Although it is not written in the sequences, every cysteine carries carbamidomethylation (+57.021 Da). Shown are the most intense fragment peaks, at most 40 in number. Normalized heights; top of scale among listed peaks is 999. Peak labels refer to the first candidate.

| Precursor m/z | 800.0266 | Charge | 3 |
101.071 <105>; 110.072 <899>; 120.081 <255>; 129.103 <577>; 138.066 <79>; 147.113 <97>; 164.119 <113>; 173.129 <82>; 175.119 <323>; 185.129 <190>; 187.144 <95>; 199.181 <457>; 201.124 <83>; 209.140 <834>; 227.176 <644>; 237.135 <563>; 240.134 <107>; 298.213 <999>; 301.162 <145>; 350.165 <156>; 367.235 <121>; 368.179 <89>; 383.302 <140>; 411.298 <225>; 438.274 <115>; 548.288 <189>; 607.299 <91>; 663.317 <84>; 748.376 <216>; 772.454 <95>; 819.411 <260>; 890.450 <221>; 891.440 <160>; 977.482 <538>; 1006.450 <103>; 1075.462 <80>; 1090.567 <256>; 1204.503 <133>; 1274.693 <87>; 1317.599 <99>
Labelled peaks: -
First choice: not identified
Observed mass: 2397.058 Da

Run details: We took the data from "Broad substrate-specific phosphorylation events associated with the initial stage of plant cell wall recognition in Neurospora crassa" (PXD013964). Organism: Neurospora crassa. Sample conditions: strain: FGSC 2489; genotype: wild type; medium: Vogel's salts, pre-grown on 2% sucrose; treatment: no carbon; time: 1 hour; extract: IMAC phosphopeptide enrichment. The data come from Q Exactive.